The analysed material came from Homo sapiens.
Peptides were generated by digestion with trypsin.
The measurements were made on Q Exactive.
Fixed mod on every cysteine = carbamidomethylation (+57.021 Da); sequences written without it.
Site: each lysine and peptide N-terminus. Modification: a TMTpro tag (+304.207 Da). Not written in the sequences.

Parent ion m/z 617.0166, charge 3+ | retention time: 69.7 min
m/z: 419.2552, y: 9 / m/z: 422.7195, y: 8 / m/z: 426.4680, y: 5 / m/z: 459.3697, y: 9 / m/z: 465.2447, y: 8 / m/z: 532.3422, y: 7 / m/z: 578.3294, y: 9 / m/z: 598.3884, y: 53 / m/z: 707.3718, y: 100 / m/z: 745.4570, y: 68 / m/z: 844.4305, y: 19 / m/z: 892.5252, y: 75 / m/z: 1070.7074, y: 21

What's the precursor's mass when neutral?
From (m/z − 1.00728) × 3 we get 1848.028 Da.

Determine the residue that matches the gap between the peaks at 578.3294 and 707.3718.
The spacing comes out at 129.0424. That corresponds to glutamate (E), residue mass 129.0426.

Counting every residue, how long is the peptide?
It contains 9 residues.

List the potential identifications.
CLEHLFFFK (very strong, 99%)

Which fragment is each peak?
422.72 [b4++]; 465.24 [b1]; 578.33 [b2]; 598.39 [y2]; 707.37 [b3]; 745.46 [y3]; 844.43 [b4]; 892.53 [y4]

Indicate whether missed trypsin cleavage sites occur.
None were missed.

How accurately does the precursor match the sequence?
A theoretical m/z of 617.0157 puts the error at +1.4 ppm.

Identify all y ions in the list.
y2, y3 and y4.